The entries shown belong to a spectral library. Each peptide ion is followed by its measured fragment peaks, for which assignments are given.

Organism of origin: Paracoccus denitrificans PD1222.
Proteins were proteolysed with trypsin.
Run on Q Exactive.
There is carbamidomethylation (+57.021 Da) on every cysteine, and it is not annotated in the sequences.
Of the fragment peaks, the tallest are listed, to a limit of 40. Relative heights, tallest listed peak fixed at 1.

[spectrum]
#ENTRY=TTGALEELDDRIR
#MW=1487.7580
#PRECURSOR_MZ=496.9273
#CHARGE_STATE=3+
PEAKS
110.072;0.06
112.076;0.11
120.081;0.33
130.087;0.58
136.076;0.07
157.098;0.21
159.077;0.13 "internal TG"
175.108;0.42 "a2"
175.120;0.17 "y1"
185.092;0.11 "b2-H2O"
191.118;0.12
193.098;0.09
197.129;0.06
203.103;0.23 "b2"
219.113;0.07
222.656;0.05 "y3^2"
223.156;0.08
230.113;0.06 "internal TGA"
242.114;0.09 "b3-H2O"
242.150;0.08 "internal GAL"
243.134;0.06 "internal LE"
251.150;0.11
280.169;0.23 "y4^2"
288.204;0.06 "y2"
394.225;0.08 "y6^2"
418.221;0.08
444.303;0.11 "y3"
458.746;0.13 "y7^2"
476.249;0.10
523.267;0.19 "y8^2"
559.333;0.05 "y4"
579.810;0.26 "y9^2"
615.329;0.15 "y10^2"
643.839;1.00 "y11^2"
657.372;0.09
658.381;0.11
659.366;0.05
694.363;0.23 "y12^2"
774.392;0.13
845.430;0.07
P(correct): 99%

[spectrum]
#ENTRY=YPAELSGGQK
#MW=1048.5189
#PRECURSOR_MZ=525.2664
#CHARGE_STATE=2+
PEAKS
74.061;0.06
84.045;0.09 "imm(E-H2O)"
84.082;0.29 "imm(K-NH3)"
86.097;0.57 "imm(L/I)"
101.072;0.18 "imm(Q)"
102.056;0.09 "imm(E)"
104.053;0.06
110.072;0.10
115.051;0.07 "internal GG"
129.103;0.36 "y1-H2O"
130.086;0.22 "y1-NH3"
136.076;1.00 "imm(Y)"
141.102;0.24 "internal PA-CO"
147.044;0.07
147.113;0.29 "y1"
155.082;0.06
157.060;0.05
169.098;0.29 "internal PA"
173.129;0.19 "internal LS-CO"
175.119;0.28
199.071;0.06
201.124;0.06 "internal LS"
227.048;0.07
227.067;0.08
233.129;0.31 "a2"
246.156;0.06
261.124;0.15 "b2"
298.140;0.25 "internal PAE"
389.215;0.07 "y4"
419.712;0.05
443.736;0.60 "y9^2"
476.246;0.25 "y5"
565.308;0.06
589.327;0.29 "y6"
666.360;0.09
718.370;0.34 "y7"
789.415;0.61 "y8"
824.422;0.06
886.461;0.24 "y9"
P(correct): 99%

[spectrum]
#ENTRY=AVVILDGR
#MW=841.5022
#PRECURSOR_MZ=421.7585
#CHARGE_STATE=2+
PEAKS
66.709;0.06
70.066;0.05
72.082;0.84 "imm(V)"
84.045;0.04
84.082;0.19
86.097;0.42 "imm(L/I)"
102.056;0.15
110.072;0.01
112.087;0.02 "imm(R-NH3)"
120.081;0.04
129.103;0.37
130.086;0.08
136.076;0.08
143.118;1.00 "a2"
147.113;0.15
155.082;0.06
158.093;0.04 "y1-NH3"
171.113;0.74 "b2"
171.149;0.05
173.092;0.20
175.120;0.06 "y1"
185.165;0.28 "internal VI-CO"
201.087;0.06
201.123;0.08
213.160;0.13 "internal VI"
215.114;0.03 "y2-NH3"
225.160;0.06
232.141;0.66 "y2"
242.187;0.03 "a3"
245.077;0.01
260.197;0.11
270.181;0.18 "b3"
330.140;0.03 "y3-NH3"
347.167;0.13 "y3"
360.110;0.08
443.225;0.02 "y4-NH3"
460.252;0.41 "y4"
573.337;0.40 "y5"
672.404;0.45 "y6"
704.382;0.04
P(correct): 99%

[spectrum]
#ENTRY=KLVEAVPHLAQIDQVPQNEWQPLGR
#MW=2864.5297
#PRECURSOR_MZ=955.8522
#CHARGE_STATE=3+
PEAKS
226.119;0.06 "internal PQ"
232.140;0.06 "y2"
235.119;0.04 "internal PH"
340.161;0.04 "internal PQN"
341.255;0.04 "b3"
437.759;0.04 "b8^2"
442.278;0.30 "y4"
469.204;0.04 "internal PQNE"
529.822;0.04 "b10^2"
541.333;0.04 "b5"
570.337;0.05 "y5"
593.852;0.07 "b11^2"
604.298;0.03 "y10-NH3^2"
612.811;0.17 "y10^2"
640.406;0.16 "b6"
660.388;0.03 "internal PHLAQI"
707.904;0.07 "b13^2"
716.420;0.04
756.415;0.08 "y6"
757.937;0.04
771.936;0.16 "b14^2"
775.415;0.05
783.344;0.04 "internal PQNEWQ"
807.469;0.04
821.472;0.08 "b15^2"
874.516;0.04 "b8"
885.464;0.04 "y7"
903.473;0.07
987.600;0.04 "b9"
999.498;0.11 "y8"
1002.541;0.10
1058.633;0.05 "b10"
1224.615;1.00 "y10"
1301.698;0.04
1323.684;0.06 "y11"
1414.799;0.05 "b13"
1451.742;0.03 "y12"
1542.864;0.03 "b14"
1566.774;0.09 "y13"
1641.938;0.18 "b15"
P(correct): 99%

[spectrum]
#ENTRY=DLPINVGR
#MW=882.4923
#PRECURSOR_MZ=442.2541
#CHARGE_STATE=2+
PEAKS
70.030;0.04
70.066;0.95 "imm(P)"
72.082;0.11 "imm(V)"
84.082;0.06
86.097;0.69 "imm(L/I)"
104.053;0.06
110.072;0.12
112.087;0.03 "imm(R-NH3)"
120.081;0.08
129.103;0.05
130.087;0.04
136.076;0.17
141.103;0.05
147.113;0.04
158.092;0.04 "y1-NH3"
159.077;0.06
175.119;0.17 "y1"
183.114;0.06
183.149;0.57 "internal LP-CO"
201.124;1.00 "a2"
211.144;0.18 "internal LP"
222.614;0.11
229.118;0.10 "b2"
232.141;0.07 "y2"
249.160;0.11
325.187;0.07 "internal PIN"
328.198;0.67 "y6^2"
331.209;0.06 "y3"
347.168;0.07
364.678;0.03
414.245;0.03
428.231;0.04 "y4-NH3"
444.221;0.17
445.253;0.63 "y4"
456.221;0.03
502.754;0.03
503.250;0.04
558.337;0.26 "y5"
655.389;0.60 "y6"
728.344;0.04
P(correct): 99%